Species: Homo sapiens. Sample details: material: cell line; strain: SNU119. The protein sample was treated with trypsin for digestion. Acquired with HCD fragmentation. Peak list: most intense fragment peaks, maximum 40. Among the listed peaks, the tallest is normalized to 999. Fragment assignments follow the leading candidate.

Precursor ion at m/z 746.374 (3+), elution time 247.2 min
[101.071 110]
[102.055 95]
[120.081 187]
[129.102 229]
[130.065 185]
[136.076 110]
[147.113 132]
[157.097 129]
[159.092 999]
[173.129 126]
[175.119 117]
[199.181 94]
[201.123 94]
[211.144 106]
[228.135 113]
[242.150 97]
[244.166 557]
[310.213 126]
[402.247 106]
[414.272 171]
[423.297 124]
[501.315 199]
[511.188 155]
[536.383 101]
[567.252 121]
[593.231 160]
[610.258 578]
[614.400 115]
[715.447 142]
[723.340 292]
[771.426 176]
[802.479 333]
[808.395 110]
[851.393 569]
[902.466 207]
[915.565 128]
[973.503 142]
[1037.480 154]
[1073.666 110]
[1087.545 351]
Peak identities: 147.113: y1; 244.166: y2; 414.272: y4; 771.426: y7; 902.466: y8; 973.503: y9; 1087.545: y10; 511.188: b4; 610.258: b5; 723.340: b6; 851.393: b7; 1037.480: b8; 129.102: y1-H2O; 593.231: b5-NH3; 211.144: internal LP; 228.135: internal LN; 242.150: internal IQ; 101.071: immonium Q; 102.055: immonium E; 159.092: immonium W
Proposed peptide: [+43.0058]-HTDNVIQWLNAMDEIGLPK
Conf.: high
Not ruled out: none found
Modifications: carbamylation on the N-terminus
Chemical formula: C98H153N27O31S
Share of listed intensity explained: 66%
Backbone bonds with an ion: 12 of 18
Source protein: Ras GTPase-activating-like protein IQGAP1 (IQGAP1, P46940)
Position in protein: 112-130
Species: Homo sapiens
Precursor neutral mass: 2236.100 Da
Residues the ladder does not order: H1-N4, D13-I15, G16-L17